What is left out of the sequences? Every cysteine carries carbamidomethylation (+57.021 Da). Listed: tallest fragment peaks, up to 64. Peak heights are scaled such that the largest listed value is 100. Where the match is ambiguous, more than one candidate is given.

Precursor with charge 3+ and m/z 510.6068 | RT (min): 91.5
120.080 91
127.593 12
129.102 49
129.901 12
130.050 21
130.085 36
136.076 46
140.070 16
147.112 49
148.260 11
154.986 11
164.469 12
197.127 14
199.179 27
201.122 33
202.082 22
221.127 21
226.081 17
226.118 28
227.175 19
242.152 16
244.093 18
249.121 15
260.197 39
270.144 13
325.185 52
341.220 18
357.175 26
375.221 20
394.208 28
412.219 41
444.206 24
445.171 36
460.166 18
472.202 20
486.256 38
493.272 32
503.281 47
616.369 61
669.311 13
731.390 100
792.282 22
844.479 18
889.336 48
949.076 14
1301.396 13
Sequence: ILNSEELDIQDLK (0.99)
Modified residues: none | Formula: C66H112N16O25 | Precursor error: +0.1 ppm | Share of listed intensity explained: 46% | Bonds covered: 9 of 12 | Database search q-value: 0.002 | Protein: Apolipoprotein B-100 (APOB, P04114) | Observed mass: 1528.799 Da | Residues whose order the peaks leave open: S4-E6
Ions assigned: [(129.102, "y1-H2O"), (130.085, "y1-NH3"), (147.112, "y1"), (199.179, "a2"), (227.175, "b2"), (260.197, "y2"), (341.220, "b3"), (357.175, "int(DIQ)"), (375.221, "y3"), (444.206, "int(LNSE)"), (460.166, "int(NSEE)"), (472.202, "int(DIQD)"), (486.256, "y4-NH3"), (503.281, "y4"), (616.369, "y5"), (669.311, "b6-NH3"), (731.390, "y6"), (844.479, "y7")]

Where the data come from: The sample was prepared from Homo sapiens. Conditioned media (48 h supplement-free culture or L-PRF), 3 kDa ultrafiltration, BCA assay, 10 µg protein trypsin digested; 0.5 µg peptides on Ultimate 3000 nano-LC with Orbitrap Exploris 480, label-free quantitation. Recorded for this sample: material: L-PRF conditioned medium; extract: conditioned medium, 3 kDa ultrafiltration. Peptides were generated by digestion with trypsin. Peptide fragmentation: HCD.